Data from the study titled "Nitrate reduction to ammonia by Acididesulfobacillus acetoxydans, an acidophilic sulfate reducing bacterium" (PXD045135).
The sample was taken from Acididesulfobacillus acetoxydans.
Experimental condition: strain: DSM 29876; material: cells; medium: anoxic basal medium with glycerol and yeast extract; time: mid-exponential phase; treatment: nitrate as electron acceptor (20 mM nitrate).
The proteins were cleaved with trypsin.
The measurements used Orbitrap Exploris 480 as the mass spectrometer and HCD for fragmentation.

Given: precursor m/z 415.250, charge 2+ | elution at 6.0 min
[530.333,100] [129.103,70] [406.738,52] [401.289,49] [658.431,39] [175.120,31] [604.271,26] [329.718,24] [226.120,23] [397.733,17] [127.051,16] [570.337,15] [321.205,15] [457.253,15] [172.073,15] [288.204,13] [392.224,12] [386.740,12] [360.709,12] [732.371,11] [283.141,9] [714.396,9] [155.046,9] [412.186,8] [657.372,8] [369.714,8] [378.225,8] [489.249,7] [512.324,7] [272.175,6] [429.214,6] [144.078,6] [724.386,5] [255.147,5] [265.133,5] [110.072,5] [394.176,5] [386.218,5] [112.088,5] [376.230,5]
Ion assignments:
m/z 175.120: y1+
m/z 288.204: y2+
m/z 401.289: y3+
m/z 530.333: y4+
m/z 658.431: y5+
m/z 329.718: y5++
m/z 386.740: y6++
m/z 172.073: b2+
m/z 429.214: b4+
m/z 512.324: y4-H2O+
m/z 321.205: y5-NH3++
m/z 378.225: y6-NH3++
m/z 155.046: b2-NH3+
m/z 283.141: b3-NH3+
m/z 412.186: b4-NH3+
m/z 144.078: a2+
m/z 272.175: a3+
m/z 406.738: precursor-NH3++
m/z 112.088: imm. R-NH3
Top hit: GNKEILR, 99%
Elemental formula: C35H64N12O11 | Calculated mass: 828.4818 Da | Share of listed intensity explained: 59% | Backbone bonds with an ion: 6 of 6 | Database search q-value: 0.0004 | Protein: NADH-quinone oxidoreductase (DEACI_0889, A0A8S0WHH3) | Measured neutral mass: 828.485 Da | Order taken from the database: none
Looks chimeric with: NGSLANPR, 2+, precursor 414.72. Ions: y3+ 386.218, y4+ 457.253, y5+ 570.337, y6+ 657.372, y7+ 714.396